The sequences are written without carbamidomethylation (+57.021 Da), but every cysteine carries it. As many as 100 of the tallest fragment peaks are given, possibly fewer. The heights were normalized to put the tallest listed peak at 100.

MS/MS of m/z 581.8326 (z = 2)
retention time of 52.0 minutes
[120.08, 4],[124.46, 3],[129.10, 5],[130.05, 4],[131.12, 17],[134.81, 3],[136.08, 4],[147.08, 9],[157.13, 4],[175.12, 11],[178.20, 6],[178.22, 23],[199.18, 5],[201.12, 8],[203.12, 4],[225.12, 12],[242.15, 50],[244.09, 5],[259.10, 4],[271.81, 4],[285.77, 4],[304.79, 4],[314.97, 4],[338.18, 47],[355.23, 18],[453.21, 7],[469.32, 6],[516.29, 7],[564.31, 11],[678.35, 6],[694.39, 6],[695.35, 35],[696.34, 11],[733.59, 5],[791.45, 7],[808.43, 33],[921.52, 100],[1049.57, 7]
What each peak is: [(175.12, "y(1) +R"), (338.18, "y(2) +Y"), (453.21, "y(3) +D"), (695.35, "y(4) +K[GG]"), (808.43, "y(5) +I"), (921.52, "y(6) +L"), (1049.57, "y(7) +Q"), (242.15, "b(2) +LQ"), (355.23, "b(3) +L"), (516.29, "y(7)-H2O(2+)"), (225.12, "b(2)-NH3"), (469.32, "int LIK[GG]"), (136.08, "Imm-Y")]
Peptide call: LQLIK[GG]DYR
Match confidence: very strong, 99%
Mods: a diglycine remnant of ubiquitin on K5
Formula: C52H87N15O15
Precursor mass error: +0.0 ppm
Explained intensity: 67%
Species: Homo sapiens
Observed mass: 1161.651 Da

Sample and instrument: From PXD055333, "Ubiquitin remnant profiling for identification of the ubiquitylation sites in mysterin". The sample was prepared from Homo sapiens. Conditions of this sample: strain: HEK293T; material: cells; genotype: mysterin wild type overexpression; extract: K-ε-GG ubiquitin remnant peptide enrichment. The enzyme used for digestion was trypsin. Acquisition details: instrument Orbitrap Fusion Lumos, fragmentation HCD.